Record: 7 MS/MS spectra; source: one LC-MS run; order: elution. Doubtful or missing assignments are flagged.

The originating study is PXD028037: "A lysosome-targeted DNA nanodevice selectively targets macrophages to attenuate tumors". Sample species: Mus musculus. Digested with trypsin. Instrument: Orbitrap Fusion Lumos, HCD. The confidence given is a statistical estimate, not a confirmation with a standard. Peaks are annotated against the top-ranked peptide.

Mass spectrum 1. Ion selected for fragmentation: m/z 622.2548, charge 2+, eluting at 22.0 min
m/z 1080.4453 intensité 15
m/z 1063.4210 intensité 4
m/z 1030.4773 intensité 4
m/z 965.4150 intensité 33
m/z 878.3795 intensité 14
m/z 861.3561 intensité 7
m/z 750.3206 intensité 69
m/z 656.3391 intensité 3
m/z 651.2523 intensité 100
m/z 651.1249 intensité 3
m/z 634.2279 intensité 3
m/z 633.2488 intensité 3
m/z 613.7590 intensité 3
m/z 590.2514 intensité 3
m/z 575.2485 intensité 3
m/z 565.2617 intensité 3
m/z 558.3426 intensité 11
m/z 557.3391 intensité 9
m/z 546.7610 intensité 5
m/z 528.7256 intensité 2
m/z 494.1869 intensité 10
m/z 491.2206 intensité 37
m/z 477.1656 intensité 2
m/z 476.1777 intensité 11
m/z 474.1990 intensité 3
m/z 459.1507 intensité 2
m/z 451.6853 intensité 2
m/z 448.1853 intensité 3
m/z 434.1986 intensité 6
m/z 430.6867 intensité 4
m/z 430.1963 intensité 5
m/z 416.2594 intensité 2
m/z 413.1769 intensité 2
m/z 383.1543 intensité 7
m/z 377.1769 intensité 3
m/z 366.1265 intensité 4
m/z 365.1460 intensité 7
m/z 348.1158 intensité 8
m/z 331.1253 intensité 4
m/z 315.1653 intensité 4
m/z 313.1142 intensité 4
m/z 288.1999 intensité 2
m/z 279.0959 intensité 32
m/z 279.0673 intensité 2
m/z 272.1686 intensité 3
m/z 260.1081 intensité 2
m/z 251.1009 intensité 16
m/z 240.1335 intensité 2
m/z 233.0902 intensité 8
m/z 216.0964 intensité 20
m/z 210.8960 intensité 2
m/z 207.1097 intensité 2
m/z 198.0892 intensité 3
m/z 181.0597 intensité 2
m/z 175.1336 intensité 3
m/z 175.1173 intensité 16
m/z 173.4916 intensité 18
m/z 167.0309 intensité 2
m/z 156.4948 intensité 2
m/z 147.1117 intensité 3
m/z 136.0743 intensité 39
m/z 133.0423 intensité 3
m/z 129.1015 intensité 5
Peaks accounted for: 175.1173 y1, 377.1769 y3, 434.1986 y4, 491.2206 y5, 651.2523 y6, 750.3206 y7, 878.3795 y8, 965.4150 y9, 1080.4453 y10, 279.0959 b2, 366.1265 b3, 494.1869 b4, 474.1990 y5-NH3, 633.2488 y6-H2O, 634.2279 y6-NH3, 861.3561 y8-NH3, 430.6867 y8-H2O(2+), 1063.4210 y10-NH3, 348.1158 b3-H2O, 476.1777 b4-H2O, 477.1656 b4-NH3, 575.2485 b5-H2O, 251.1009 a2, 198.0892 int SQ-H2O, 216.0964 int SQ, 260.1081 int VC[+57.0215], 313.1142 int N[+0.9840]SQ-H2O, 315.1653 int SQV, 331.1253 int N[+0.9840]SQ, 430.1963 int N[+0.9840]SQV, 133.0423 Imm-C(cam), 136.0743 Imm-Y
Rank 1: YN[+0.9840]SQVC[+57.0215]GGSDR
Chance of being right: 0.99
Alternative assignments: nothing close
From protein: Integrin beta-2 (Itgb2, P11835)

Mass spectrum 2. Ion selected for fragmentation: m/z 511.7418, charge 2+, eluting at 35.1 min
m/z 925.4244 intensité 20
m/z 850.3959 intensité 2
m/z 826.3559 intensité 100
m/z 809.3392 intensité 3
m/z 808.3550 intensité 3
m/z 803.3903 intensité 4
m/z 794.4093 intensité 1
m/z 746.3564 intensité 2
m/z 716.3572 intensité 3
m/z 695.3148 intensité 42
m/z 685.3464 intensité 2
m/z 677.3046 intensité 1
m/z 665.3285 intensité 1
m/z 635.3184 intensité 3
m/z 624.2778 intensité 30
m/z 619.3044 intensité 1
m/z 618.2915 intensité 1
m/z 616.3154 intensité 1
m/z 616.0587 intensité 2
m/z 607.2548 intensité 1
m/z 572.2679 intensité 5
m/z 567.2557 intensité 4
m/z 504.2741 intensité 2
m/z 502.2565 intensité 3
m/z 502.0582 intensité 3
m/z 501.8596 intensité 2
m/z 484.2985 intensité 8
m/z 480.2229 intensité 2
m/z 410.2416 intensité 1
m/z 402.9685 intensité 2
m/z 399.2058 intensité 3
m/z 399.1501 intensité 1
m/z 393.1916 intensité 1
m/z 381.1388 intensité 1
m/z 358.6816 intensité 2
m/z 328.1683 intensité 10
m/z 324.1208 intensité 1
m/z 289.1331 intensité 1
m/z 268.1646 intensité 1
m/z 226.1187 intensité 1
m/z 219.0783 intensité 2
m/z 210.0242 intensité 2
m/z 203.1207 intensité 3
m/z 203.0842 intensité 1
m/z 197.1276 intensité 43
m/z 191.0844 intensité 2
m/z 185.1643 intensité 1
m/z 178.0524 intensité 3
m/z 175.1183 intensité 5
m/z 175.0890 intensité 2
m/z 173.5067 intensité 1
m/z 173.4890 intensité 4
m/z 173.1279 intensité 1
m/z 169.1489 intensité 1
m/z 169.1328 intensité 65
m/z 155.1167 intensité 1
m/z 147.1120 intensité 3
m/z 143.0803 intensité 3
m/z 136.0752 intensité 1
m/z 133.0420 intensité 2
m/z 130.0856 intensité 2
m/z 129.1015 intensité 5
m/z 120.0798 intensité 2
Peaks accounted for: 175.1183 y1, 393.1916 y3, 480.2229 y4, 567.2557 y5, 624.2778 y6, 695.3148 y7, 826.3559 y8, 925.4244 y9, 197.1276 b2, 328.1683 b3, 399.2058 b4, 289.1331 y2-NH3, 607.2548 y6-NH3, 677.3046 y7-H2O, 169.1328 a2, 175.0890 int MA-CO, 191.0844 int SM-CO, 203.0842 int MA, 219.0783 int SM
Rank 1: PVMAGSSSMR
Chance of being right: 0.99
Alternative assignments: nothing close
From protein: von Willebrand factor A domain-containing protein 5A (Vwa5a, Q99KC8)

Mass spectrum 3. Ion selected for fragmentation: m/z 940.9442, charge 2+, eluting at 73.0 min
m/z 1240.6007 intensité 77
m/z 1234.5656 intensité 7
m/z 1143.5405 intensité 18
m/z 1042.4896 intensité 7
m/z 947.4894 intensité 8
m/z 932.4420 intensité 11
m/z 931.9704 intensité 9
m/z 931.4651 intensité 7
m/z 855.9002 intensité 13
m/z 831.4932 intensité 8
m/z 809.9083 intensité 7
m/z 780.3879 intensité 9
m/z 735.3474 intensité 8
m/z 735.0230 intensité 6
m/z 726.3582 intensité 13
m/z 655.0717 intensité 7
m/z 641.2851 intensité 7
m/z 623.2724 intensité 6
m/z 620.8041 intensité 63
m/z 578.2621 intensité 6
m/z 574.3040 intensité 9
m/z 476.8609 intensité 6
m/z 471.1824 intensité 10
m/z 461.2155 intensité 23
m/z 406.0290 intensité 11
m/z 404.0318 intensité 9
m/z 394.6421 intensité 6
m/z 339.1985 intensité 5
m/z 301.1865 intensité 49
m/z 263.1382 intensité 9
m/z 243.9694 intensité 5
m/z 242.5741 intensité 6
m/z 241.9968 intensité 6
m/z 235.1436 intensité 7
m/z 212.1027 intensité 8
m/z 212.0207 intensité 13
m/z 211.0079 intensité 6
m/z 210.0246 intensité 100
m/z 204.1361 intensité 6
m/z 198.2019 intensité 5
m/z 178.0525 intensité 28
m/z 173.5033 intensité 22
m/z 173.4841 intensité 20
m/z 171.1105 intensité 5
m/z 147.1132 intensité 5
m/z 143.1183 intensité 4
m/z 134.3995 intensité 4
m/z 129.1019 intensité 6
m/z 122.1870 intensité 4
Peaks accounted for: 147.1132 y1, 204.1361 y2, 301.1865 y3, 461.2155 y4, 574.3040 y5, 931.4651 y8, 1143.5405 y10, 1240.6007 y11, 620.8041 y11(2+), 726.3582 y13(2+), 855.9002 y16(2+), 171.1105 b2, 641.2851 b7, 129.1019 y1-H2O, 623.2724 b7-H2O, 143.1183 a2, 932.4420 prec-NH3(2+), 212.1027 int PN
Rank 1: GISN[+0.9840]GPNPPDTQQLC[+57.0215]PGK
Chance of being right: 0.90
Alternative assignments: nothing close
From protein: Tensin-3 (Tns3, Q5SSZ5)

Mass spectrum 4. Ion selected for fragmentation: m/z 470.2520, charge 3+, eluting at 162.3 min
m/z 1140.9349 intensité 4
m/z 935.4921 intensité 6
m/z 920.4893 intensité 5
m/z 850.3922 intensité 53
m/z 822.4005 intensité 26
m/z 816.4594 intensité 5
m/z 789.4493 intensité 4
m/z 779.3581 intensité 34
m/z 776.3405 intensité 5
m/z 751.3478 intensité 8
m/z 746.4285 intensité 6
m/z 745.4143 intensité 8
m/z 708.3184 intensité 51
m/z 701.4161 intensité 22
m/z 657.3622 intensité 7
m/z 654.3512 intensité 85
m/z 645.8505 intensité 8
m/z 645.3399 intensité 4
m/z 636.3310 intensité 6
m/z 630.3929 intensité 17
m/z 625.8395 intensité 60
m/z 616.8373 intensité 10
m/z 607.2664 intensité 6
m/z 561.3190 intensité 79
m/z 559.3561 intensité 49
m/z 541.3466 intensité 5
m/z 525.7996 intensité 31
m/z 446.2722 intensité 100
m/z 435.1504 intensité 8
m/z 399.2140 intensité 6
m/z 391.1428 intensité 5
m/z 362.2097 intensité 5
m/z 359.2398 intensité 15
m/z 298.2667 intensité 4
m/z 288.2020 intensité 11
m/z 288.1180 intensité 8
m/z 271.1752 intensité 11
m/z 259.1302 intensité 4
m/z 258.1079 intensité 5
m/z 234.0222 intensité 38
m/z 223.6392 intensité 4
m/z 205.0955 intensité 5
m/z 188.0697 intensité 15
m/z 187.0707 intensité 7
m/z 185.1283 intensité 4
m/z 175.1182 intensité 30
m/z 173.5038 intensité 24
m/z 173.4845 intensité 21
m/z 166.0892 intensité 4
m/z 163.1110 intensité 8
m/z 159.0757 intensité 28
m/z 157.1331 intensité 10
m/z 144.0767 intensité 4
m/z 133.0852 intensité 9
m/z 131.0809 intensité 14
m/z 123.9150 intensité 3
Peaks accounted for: 175.1182 y1, 288.2020 y2, 359.2398 y3, 446.2722 y4, 223.6392 y4(2+), 559.3561 y5, 630.3929 y6, 525.7996 y10(2+), 561.3190 y11(2+), 625.8395 y12(2+), 654.3512 y13(2+), 159.0757 b2, 288.1180 b3, 708.3184 b7, 779.3581 b8, 850.3922 b9, 271.1752 y2-NH3, 541.3466 y5-H2O, 920.4893 y9-NH3, 616.8373 y12-H2O(2+), 645.3399 y13-H2O(2+), 131.0809 a2, 822.4005 a9, 157.1331 int AI-CO, 185.1283 int AI, 187.0707 int GE, 258.1079 int GEA
Rank 1: TGEAIVDAALSALR and a sodium ion in place of a proton (+21.982 Da), position not fixed by the fragments
Chance of being right: 0.90
Alternative assignments: nothing close
From protein: Protein disulfide-isomerase A6 (Pdia6, Q922R8)

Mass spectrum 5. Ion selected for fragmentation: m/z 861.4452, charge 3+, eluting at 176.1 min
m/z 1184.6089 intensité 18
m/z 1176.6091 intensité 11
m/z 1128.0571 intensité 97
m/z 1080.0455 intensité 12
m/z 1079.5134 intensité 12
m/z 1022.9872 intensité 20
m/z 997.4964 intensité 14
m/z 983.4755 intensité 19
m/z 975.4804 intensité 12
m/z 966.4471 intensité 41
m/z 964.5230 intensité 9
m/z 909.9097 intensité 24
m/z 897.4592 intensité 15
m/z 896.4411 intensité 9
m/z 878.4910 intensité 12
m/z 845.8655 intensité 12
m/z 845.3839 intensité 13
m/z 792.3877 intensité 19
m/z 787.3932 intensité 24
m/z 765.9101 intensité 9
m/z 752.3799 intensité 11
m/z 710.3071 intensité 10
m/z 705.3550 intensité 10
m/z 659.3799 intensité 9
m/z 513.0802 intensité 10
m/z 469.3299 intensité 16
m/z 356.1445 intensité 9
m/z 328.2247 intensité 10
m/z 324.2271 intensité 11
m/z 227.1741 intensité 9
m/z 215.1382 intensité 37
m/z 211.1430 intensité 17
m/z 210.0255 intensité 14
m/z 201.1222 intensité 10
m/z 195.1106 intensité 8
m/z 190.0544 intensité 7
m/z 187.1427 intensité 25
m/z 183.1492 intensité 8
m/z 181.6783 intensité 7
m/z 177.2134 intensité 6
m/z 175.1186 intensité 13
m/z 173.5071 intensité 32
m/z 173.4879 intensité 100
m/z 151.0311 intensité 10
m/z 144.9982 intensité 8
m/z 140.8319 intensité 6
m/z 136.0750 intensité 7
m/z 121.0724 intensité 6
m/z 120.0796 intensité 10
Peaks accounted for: 175.1186 y1, 705.3550 y6, 792.3877 y7, 845.3839 y16(2+), 909.9097 y17(2+), 966.4471 y18(2+), 1022.9872 y19(2+), 1128.0571 y21(2+), 752.3799 y21(3+), 1184.6089 y22(2+), 215.1382 b2, 328.2247 b3, 187.1427 a2, 183.1492 int LP-CO, 201.1222 int IS, 211.1430 int LP, 227.1741 int LL, 324.2271 int LLP
Rank 1: TLLPLLLESSTESAAEISSNSLER + a sodium ion in place of a proton (+21.982 Da) (site open)
Chance of being right: 0.40
Alternative assignments: nothing close

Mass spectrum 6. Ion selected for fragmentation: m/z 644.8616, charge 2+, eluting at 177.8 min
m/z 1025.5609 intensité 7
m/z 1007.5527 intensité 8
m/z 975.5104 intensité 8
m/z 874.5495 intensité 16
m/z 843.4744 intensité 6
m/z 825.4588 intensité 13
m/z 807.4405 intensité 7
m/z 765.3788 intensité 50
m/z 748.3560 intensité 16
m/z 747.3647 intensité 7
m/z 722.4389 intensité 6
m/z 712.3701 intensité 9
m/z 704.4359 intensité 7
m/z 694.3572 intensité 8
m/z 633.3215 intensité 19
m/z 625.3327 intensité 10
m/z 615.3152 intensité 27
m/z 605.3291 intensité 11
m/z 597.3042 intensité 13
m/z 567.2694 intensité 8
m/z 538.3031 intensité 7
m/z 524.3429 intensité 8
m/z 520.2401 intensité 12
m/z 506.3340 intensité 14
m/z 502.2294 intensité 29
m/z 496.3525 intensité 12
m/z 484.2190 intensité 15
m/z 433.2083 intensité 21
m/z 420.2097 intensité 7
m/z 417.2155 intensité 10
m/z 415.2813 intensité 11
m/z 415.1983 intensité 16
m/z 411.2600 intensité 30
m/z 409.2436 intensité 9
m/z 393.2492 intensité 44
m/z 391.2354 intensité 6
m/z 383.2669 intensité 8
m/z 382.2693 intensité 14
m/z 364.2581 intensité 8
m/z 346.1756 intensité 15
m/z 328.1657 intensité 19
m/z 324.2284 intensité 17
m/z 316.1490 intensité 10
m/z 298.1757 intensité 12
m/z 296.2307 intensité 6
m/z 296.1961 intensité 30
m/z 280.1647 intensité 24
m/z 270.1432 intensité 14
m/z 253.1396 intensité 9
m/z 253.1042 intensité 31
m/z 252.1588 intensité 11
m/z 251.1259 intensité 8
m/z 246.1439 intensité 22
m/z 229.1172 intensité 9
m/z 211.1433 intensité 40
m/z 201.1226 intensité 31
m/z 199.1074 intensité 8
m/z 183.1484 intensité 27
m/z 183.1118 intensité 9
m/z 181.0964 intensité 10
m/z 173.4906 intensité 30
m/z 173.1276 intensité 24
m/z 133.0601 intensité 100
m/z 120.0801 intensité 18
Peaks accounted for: 133.0601 y1, 246.1439 y2, 420.2097 y4, 567.2694 y5, 765.3788 y7, 975.5104 y9, 201.1226 b2, 411.2600 b4, 524.3429 b5, 722.4389 b7, 229.1172 y2-NH3, 316.1490 y3-NH3, 747.3647 y7-H2O, 748.3560 y7-NH3, 183.1118 b2-H2O, 296.1961 b3-H2O, 393.2492 b4-H2O, 506.3340 b5-H2O, 704.4359 b7-H2O, 1025.5609 b10-H2O, 173.1276 a2, 383.2669 a4, 181.0964 int PT-H2O, 183.1484 int LP-CO, 199.1074 int PT, 211.1433 int LP, 280.1647 int SLP-H2O, 298.1757 int SLP, 324.2284 int LPL, 328.1657 int PTF-H2O, 346.1756 int PTF, 409.2436 int PLPT, 433.2083 int PTFS, 520.2401 int PTFSS, 633.3215 int PTFSSL, 120.0801 Imm-F
Rank 1: ISLPLPTFSSLN
Chance of being right: 0.99
Alternative assignments: nothing close
From protein: Vimentin (Vim, P20152); Peptide ends: one end was not made by the enzyme

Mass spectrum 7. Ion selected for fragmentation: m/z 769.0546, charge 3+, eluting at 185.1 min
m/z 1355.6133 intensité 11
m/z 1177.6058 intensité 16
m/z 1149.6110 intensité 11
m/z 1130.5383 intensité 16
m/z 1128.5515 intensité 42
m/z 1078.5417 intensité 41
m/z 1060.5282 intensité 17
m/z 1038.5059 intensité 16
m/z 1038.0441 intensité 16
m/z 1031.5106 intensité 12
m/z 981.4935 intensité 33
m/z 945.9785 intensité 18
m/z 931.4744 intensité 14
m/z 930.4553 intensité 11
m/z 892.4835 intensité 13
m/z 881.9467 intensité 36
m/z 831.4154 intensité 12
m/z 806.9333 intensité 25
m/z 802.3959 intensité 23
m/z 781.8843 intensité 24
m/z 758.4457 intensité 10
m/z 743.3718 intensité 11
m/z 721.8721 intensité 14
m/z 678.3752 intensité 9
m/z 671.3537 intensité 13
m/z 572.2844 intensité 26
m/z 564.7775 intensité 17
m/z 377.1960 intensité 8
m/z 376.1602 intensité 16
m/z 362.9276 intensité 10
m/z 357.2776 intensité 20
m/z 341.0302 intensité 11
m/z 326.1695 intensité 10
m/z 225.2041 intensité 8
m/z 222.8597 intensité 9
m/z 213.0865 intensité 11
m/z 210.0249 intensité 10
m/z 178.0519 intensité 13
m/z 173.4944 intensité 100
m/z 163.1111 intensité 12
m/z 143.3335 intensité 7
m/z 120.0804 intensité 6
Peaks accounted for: 572.2844 y4, 671.3537 y5, 802.3959 y6, 930.4553 y7, 1031.5106 y8, 1128.5515 y9, 564.7775 y9(2+), 781.8843 y13(2+), 831.4154 y14(2+), 881.9467 y15(2+), 945.9785 y16(2+), 981.4935 y17(2+), 1038.0441 y18(2+), 1078.5417 b10, 1177.6058 b11, 213.0865 b2-H2O, 326.1695 b3-H2O, 1060.5282 b10-H2O, 1149.6110 a11, 120.0804 Imm-F
Rank 1: ETLAQTVLAEVPTQMVSYFR and a sodium ion in place of a proton (+21.982 Da), position not fixed by the fragments
Chance of being right: 0.90
Alternative assignments: nothing close
From protein: Copine-1 (Cpne1, Q8C166)